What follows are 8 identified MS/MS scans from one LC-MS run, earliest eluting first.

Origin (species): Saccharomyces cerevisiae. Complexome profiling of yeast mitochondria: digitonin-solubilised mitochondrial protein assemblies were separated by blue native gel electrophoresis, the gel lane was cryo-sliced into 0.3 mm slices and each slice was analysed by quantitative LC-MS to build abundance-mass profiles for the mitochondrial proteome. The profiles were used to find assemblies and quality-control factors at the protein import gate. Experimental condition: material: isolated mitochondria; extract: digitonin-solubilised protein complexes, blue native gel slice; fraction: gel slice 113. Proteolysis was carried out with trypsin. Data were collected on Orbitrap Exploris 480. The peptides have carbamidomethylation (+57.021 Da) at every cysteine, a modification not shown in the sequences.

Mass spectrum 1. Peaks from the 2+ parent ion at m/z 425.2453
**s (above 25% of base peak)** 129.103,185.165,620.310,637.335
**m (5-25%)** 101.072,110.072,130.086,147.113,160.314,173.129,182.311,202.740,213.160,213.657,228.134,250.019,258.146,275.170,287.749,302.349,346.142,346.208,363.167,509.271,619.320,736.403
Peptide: LVQYAQK, probability 0.99
Modifications: none
Source protein: Mitochondrial-processing peptidase subunit beta (MAS1, P10507)
Taxon: Saccharomyces cerevisiae
Identified fragments:
147.113 → y1
275.170 → y2
346.208 → y3
509.271 → y4
637.335 → y5
736.403 → y6
213.160 → b2
129.103 → y1-H2O
130.086 → y1-NH3
258.146 → y2-NH3
620.310 → y5-NH3
185.165 → a2
228.134 → internal VQ
363.167 → internal QYA
101.072 → Imm-Q

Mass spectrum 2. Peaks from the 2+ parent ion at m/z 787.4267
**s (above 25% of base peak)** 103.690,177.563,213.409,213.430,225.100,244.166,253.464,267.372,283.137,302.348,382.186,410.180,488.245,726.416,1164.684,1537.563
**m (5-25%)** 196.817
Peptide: SHGGAPNVKPGQSLPK, probability 0.90
Modifications: none
Source protein: C-1-tetrahydrofolate synthase, mitochondrial (MIS1, P09440)
Taxon: Saccharomyces cerevisiae
Identified fragments:
244.166 → y2
726.416 → y7
1164.684 → y11
225.100 → b2
410.180 → b5
382.186 → a5

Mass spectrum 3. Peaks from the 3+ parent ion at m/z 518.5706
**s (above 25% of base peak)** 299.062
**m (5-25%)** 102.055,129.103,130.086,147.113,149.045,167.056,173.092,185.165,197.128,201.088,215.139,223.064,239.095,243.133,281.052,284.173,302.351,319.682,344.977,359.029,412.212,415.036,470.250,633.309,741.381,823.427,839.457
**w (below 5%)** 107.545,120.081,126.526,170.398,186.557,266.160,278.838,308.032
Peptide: LESDTDM(+15.99)LYWHK, probability 0.90
Modifications: oxidation on M7
Source protein: Dynamin-like GTPase MGM1, mitochondrial (MGM1, P32266)
Taxon: Saccharomyces cerevisiae
Identified fragments:
147.113 → y1
284.173 → y2
470.250 → y3
633.309 → y4
243.133 → b2
129.103 → y1-H2O
130.086 → y1-NH3
266.160 → y2-H2O
215.139 → a2
102.055 → Imm-E

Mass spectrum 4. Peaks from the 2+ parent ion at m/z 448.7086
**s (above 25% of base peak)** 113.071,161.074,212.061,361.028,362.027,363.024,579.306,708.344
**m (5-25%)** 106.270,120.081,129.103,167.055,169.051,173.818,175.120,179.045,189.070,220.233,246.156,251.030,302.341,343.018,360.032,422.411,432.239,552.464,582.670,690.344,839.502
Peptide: GMEFWAR, probability 0.99
Modifications: none
Source protein: Probable electron transfer flavoprotein-ubiquinone oxidoreductase, mitochondrial (CIR2, Q08822)
Taxon: Saccharomyces cerevisiae
Identified fragments:
175.120 → y1
246.156 → y2
432.239 → y3
579.306 → y4
708.344 → y5
189.070 → b2
690.344 → y5-H2O
161.074 → a2
120.081 → Imm-F

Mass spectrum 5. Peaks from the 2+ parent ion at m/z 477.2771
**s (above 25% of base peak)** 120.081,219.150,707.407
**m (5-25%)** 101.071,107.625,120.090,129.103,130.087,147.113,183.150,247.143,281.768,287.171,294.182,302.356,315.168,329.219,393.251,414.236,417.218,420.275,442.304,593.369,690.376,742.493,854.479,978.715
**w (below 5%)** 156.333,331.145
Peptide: VFNSLVFK, probability 0.99
Modifications: none
Source protein: Ribosome-recycling factor, mitochondrial (RRF1, P38771)
Taxon: Saccharomyces cerevisiae
Identified fragments:
147.113 → y1
294.182 → y2
393.251 → y3
593.369 → y5
707.407 → y6
854.479 → y7
247.143 → b2
129.103 → y1-H2O
130.087 → y1-NH3
219.150 → a2
315.168 → internal NSL
414.236 → internal NSLV
120.081 → Imm-F

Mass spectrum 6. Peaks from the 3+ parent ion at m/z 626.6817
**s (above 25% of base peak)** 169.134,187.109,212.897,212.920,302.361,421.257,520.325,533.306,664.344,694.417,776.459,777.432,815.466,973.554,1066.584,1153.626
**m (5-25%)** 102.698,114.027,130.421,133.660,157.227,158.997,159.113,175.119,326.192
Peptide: HIGIVQQEPVLMSGTIR, probability 0.90
Modifications: none
Source protein: ATP-dependent permease MDL2, mitochondrial (MDL2, P33311)
Taxon: Saccharomyces cerevisiae
Identified fragments:
175.119 → y1
533.306 → y5
664.344 → y6
777.432 → y7
973.554 → y9
421.257 → b4
520.325 → b5

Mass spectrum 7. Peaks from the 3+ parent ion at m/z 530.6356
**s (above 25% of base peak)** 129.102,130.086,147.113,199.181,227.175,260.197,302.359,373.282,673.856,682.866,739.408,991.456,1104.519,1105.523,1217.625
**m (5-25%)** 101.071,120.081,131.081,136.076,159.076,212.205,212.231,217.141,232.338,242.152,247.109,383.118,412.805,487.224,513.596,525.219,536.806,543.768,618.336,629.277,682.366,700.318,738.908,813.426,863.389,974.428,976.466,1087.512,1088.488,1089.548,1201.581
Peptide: ILQYADREIDLIK, probability 0.99
Modifications: none
Source protein: Tyrosine--tRNA ligase, mitochondrial (MSY1, P48527)
Taxon: Saccharomyces cerevisiae
Identified fragments:
147.113 → y1
260.197 → y2
373.282 → y3
536.806 → y9++
618.336 → y10++
682.366 → y11++
738.908 → y12++
227.175 → b2
1217.625 → b10
129.102 → y1-H2O
130.086 → y1-NH3
673.856 → y11-NH3++
199.181 → a2
242.152 → internal LQ
101.071 → Imm-Q
136.076 → Imm-Y
682.866 → y11++ 13C
739.408 → y12++ 13C

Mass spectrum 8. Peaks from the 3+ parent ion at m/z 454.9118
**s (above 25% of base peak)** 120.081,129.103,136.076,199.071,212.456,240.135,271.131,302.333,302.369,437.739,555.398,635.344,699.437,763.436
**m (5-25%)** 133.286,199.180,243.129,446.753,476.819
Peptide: EDLIEKLEM(+15.99)VK, probability 0.90
Modifications: oxidation on M9
Source protein: D-lactate dehydrogenase [cytochrome] 1, mitochondrial (DLD1, P32891)
Taxon: Saccharomyces cerevisiae
Identified fragments:
635.344 → y5
763.436 → y6
446.753 → y7++
129.103 → y1-H2O
699.437 → y6-CH4SO
437.739 → y7-H2O++